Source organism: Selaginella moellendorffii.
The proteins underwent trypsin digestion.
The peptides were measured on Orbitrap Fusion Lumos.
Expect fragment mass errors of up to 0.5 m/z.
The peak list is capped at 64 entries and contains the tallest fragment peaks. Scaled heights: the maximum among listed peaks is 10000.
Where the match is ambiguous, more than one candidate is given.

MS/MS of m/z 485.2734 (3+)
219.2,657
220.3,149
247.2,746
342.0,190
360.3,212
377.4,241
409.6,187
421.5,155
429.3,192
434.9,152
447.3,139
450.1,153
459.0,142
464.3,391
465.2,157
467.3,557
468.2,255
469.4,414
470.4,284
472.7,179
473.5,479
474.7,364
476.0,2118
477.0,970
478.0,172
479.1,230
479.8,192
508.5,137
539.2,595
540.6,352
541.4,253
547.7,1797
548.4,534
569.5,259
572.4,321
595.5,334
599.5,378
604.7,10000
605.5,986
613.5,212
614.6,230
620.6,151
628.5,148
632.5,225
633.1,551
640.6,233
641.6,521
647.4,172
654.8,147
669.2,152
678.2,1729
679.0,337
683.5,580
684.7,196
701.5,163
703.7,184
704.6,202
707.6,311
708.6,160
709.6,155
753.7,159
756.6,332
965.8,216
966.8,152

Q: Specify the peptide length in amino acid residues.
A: The peptide is 13 residues long.

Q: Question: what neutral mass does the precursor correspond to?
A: 1452.798 Da [(m/z − 1.00728) × 3].

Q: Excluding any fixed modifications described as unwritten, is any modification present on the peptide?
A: No.

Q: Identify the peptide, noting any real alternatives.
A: VFIEPDLATAHIK
Confidence in the match: 0.99

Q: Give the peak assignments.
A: 377.4 -> y_7++, 547.7 -> y_10++, 604.7 -> y_11++, 678.2 -> y_12++, 247.2 -> b_2, 360.3 -> b_3, 219.2 -> a_2

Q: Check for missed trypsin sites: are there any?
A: No missed cleavages.